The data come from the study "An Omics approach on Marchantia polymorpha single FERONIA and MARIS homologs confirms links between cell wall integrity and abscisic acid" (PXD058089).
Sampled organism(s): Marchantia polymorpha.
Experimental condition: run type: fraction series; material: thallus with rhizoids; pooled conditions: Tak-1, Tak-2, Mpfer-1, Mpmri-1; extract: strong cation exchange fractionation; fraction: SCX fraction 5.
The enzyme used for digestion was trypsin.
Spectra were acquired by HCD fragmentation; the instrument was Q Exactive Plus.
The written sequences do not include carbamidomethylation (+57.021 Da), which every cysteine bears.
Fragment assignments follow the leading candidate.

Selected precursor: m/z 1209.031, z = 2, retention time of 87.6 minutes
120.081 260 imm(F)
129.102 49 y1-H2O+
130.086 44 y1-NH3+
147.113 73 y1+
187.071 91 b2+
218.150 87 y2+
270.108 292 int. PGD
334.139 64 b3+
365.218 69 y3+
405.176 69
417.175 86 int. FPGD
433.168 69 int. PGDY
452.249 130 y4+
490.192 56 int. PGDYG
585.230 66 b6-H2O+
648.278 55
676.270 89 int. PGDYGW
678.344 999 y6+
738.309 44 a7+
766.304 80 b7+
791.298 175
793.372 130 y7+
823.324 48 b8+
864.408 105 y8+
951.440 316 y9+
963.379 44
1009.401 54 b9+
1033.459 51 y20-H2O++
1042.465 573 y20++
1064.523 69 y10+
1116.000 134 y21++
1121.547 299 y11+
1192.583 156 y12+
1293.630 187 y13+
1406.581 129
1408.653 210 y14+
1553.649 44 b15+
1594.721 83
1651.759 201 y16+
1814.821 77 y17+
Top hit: GEFPGDYGWDTAGLSADPESFAK (high, 99%)
Modifications: none
Backbone bonds with an ion: 18 of 22
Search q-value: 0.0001
Observed mass: 2416.047 Da
Residues the ladder does not order: G1-E2, P4-D6, P18-E19